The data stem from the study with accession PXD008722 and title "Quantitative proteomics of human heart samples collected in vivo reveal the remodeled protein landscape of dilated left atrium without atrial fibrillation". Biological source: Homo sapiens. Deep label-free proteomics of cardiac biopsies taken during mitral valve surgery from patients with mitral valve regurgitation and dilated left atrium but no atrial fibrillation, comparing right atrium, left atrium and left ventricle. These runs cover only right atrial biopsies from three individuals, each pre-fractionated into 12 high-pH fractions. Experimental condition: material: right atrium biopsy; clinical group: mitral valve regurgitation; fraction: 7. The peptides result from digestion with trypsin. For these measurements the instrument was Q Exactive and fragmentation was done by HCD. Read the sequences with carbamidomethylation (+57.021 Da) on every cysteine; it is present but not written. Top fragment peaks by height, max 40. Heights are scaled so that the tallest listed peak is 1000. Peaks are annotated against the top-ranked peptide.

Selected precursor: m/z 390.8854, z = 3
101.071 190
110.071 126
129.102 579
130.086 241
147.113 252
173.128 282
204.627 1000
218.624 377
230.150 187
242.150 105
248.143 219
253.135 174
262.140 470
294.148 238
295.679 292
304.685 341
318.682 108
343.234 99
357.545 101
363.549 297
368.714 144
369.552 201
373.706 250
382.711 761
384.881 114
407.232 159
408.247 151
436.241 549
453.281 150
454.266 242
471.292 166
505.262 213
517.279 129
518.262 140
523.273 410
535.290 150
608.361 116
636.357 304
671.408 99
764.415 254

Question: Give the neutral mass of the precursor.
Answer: 1169.634 Da, obtained as 3 × (m/z − 1.00728).

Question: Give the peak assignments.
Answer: 147.113 [y(1)+], 294.148 [y(2)+], 407.232 [y(3)+], 535.290 [y(4)+], 436.241 [b(4)+], 218.624 [b(4)++], 523.273 [b(5)+], 262.140 [b(5)++], 636.357 [b(6)+], 318.682 [b(6)++], 764.415 [b(7)+], 382.711 [b(7)++], 129.102 [y(1)-H2O+], 130.086 [y(1)-NH3+], 230.150 [y(2)-CH4SO+], 343.234 [y(3)-CH4SO+], 471.292 [y(4)-CH4SO+], 517.279 [y(4)-H2O+], 518.262 [y(4)-NH3+], 671.408 [y(6)-CH4SO+], 505.262 [b(5)-H2O+], 253.135 [b(5)-H2O++], 373.706 [b(7)-H2O++], 408.247 [a(4)+], 608.361 [a(6)+], 369.552 [precursor-CH4SO+++], 384.881 [precursor-H2O+++], 242.150 [internal IQ], 101.071 [imm(Q)], 110.071 [imm(H)]

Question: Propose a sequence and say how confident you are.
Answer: ARAHSIQIM[+15.9949]K
Probability correct: 99%
Close rivals: nothing close

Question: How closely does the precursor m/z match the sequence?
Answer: The theoretical value, m/z 390.8852, yields a relative error of +0.4 ppm.

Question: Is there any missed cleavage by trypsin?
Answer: Missed cleavage count: 1; located after R2.

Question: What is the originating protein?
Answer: Large ribosomal subunit protein eL20 (RPL18A, Q02543), residues 119 to 128.